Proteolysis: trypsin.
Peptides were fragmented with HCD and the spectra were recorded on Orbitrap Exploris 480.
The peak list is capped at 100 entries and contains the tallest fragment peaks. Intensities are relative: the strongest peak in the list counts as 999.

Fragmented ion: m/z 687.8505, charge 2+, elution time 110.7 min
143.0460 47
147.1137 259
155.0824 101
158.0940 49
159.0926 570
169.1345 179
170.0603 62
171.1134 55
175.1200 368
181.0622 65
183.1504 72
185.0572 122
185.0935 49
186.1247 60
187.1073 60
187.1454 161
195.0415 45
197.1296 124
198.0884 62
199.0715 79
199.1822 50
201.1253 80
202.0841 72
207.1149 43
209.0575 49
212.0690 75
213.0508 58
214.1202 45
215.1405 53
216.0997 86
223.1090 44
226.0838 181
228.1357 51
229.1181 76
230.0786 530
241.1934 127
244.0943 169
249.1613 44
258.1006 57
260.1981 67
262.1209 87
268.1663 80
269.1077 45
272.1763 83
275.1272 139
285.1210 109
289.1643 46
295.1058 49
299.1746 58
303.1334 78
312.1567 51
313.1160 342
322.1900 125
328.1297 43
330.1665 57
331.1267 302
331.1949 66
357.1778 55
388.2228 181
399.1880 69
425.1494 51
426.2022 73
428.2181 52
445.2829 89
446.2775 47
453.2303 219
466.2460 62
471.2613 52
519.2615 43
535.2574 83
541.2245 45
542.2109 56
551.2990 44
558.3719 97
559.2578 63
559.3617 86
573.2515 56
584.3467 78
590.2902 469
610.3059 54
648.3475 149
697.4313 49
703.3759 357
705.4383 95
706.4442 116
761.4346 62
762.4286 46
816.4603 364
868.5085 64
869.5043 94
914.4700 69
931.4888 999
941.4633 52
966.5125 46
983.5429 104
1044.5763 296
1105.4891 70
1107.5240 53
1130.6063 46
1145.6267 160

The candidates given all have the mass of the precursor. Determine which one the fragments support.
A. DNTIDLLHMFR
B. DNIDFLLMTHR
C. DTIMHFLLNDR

A. Ion matches (b and y): 12 for A, 3 for B and 3 for C.

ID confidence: 99%
Peak assignments: [(158.0940, "y1-NH3"), (175.1200, "y1"), (187.1454, "internal-TI-CO"), (197.1296, "internal-TI-H2O"), (198.0884, "internal-NT-H2O"), (201.1253, "internal-ID-CO"), (202.0841, "a2"), (212.0690, "b2-H2O"), (213.0508, "b2-NH3"), (215.1405, "internal-TI"), (216.0997, "internal-NT"), (229.1181, "internal-ID"), (230.0786, "b2"), (269.1077, "internal-HM"), (303.1334, "a3"), (312.1567, "internal-TID-H2O"), (313.1160, "b3-H2O"), (322.1900, "y2"), (330.1665, "internal-TID"), (331.1267, "b3"), (426.2022, "b4-H2O"), (453.2303, "y3"), (466.2460, "y7^2"), (541.2245, "b5-H2O"), (542.2109, "b5-NH3"), (590.2902, "y4"), (703.3759, "y5"), (816.4603, "y6"), (931.4888, "y7"), (1044.5763, "y8"), (1145.6267, "y9")]